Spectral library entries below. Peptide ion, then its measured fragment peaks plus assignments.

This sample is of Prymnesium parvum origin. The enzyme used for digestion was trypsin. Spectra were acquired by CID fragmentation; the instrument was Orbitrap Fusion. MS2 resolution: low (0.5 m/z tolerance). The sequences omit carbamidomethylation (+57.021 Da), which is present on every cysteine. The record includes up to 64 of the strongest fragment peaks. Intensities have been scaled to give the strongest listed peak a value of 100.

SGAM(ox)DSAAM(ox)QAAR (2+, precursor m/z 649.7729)
240.04 = 3
276.20 = 4
288.23 = 4
317.17 = 5 = y3
332.20 = 6 = y6 2+
356.25 = 5
389.25 = 11
451.69 = 4
454.87 = 4
464.24 = 5
478.20 = 7 = b5
500.14 = 4
502.18 = 14
503.22 = 5
520.25 = 4
526.93 = 4
527.30 = 7
542.18 = 5
549.25 = 4
549.62 = 7
555.25 = 4
563.68 = 5
570.46 = 5
576.66 = 4
580.69 = 4
584.24 = 6
585.29 = 24
586.07 = 4
590.21 = 4
592.28 = 6 = y5
600.33 = 4
600.87 = 6
603.38 = 7
605.28 = 5
606.22 = 7
607.71 = 7
608.73 = 8
609.16 = 4
615.56 = 5
617.65 = 8
618.11 = 10
622.30 = 5
625.86 = 5
626.63 = 7
631.36 = 100
632.16 = 15
634.34 = 4
640.22 = 6
640.53 = 4
640.85 = 27 = parent-H2O 2+
642.46 = 4
663.41 = 8 = y6
689.29 = 5 = b8-H2O
734.18 = 4
734.48 = 10 = y7
744.39 = 5
821.49 = 7 = y8
886.01 = 4
936.56 = 12 = y9
979.41 = 5
982.20 = 4
1035.71 = 4
1083.49 = 4 = y10
1124.70 = 4
Match confidence: 99%

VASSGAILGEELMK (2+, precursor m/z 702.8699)
278.10 = 13 = y2
429.14 = 12
445.06 = 16
445.37 = 12
455.19 = 10 = b6-H2O
473.21 = 20 = b6
484.31 = 10
502.27 = 15 = y4-H2O or y9 2+
503.24 = 13
520.33 = 23 = y4
521.27 = 14
544.35 = 39
545.33 = 14
555.17 = 11
562.37 = 24
568.37 = 11 = b7-H2O
569.26 = 13
585.87 = 9
586.26 = 18 = b7
587.36 = 31
596.29 = 12
600.35 = 14
601.36 = 24
602.24 = 9
618.32 = 12
619.23 = 10
619.60 = 10
620.10 = 9
642.42 = 11
649.43 = 15 = y5
650.42 = 15
653.73 = 10
663.37 = 17
664.43 = 14
675.92 = 10
677.40 = 10
681.42 = 30 = b8-H2O
681.99 = 20
682.48 = 11
685.43 = 21
685.96 = 10
686.37 = 13
694.40 = 94
694.92 = 59
707.42 = 17
708.31 = 9
787.41 = 58
788.36 = 20
819.44 = 45 = y7
820.00 = 13
820.53 = 53
821.51 = 17
844.48 = 100
845.52 = 33
932.23 = 10
932.56 = 19 = y8
933.11 = 12
933.61 = 33
943.56 = 26
1061.47 = 11
1128.70 = 11
1148.69 = 15
1235.60 = 11
1259.60 = 17
Match confidence: 99%

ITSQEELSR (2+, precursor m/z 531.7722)
173.19 = 9
175.10 = 12 = y1
187.14 = 18 = a2
200.01 = 8
201.14 = 15
210.06 = 9
215.18 = 37 = b2
246.18 = 11
262.19 = 29 = y2
272.09 = 13
286.18 = 13
288.16 = 8
313.22 = 6
375.17 = 12 = y3
376.36 = 7
381.19 = 7 = y6 2+
401.22 = 7
412.24 = 8 = b4-H2O
415.81 = 32 = y7-H2O 2+
424.76 = 12 = y7 2+
425.24 = 8
430.22 = 8 = b4
431.81 = 7
466.26 = 15
472.34 = 9
488.16 = 23
497.24 = 6
498.22 = 7
500.80 = 9
501.25 = 6
502.13 = 6
504.16 = 18 = y4
504.64 = 9
505.39 = 15
509.70 = 7
510.47 = 7
513.82 = 57
514.31 = 95
515.19 = 21
522.74 = 57
523.24 = 90 = parent-H2O 2+
523.81 = 27
591.22 = 6
633.30 = 19 = y5
652.91 = 10
683.42 = 13
733.37 = 9
751.42 = 18
761.34 = 10 = y6
781.34 = 10
791.16 = 7
801.45 = 11 = b7
818.43 = 6
834.43 = 7
848.47 = 100 = y7
849.53 = 29 = y7 isotope
853.41 = 8
854.38 = 9
862.43 = 26
864.62 = 9
870.42 = 7 = b8-H2O
916.45 = 6
949.48 = 12 = y8
950.54 = 8 = y8 isotope
Match confidence: 99%

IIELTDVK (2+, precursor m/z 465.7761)
147.20 = 2
199.21 = 31 = a2
213.13 = 1
227.11 = 32 = b2
229.04 = 1
246.20 = 11 = y2
246.60 = 1
260.22 = 2
274.22 = 1
339.96 = 1
340.32 = 2
351.29 = 3
356.19 = 6 = b3
361.11 = 2
373.17 = 2
379.20 = 4
380.18 = 2
414.24 = 1
421.28 = 5
422.31 = 1
430.35 = 2
441.33 = 1
444.35 = 4 = y4-H2O
447.75 = 1
453.64 = 1
456.29 = 13
456.81 = 25 = parent-H2O 2+
459.46 = 2
492.23 = 4
534.35 = 5
535.33 = 2
540.31 = 1
573.37 = 1
575.32 = 9 = y5
584.82 = 2
604.23 = 1
685.41 = 8 = b6
686.37 = 3
704.42 = 100 = y6
717.45 = 2
766.49 = 1
784.50 = 1
817.61 = 6 = y7
Match confidence: 99%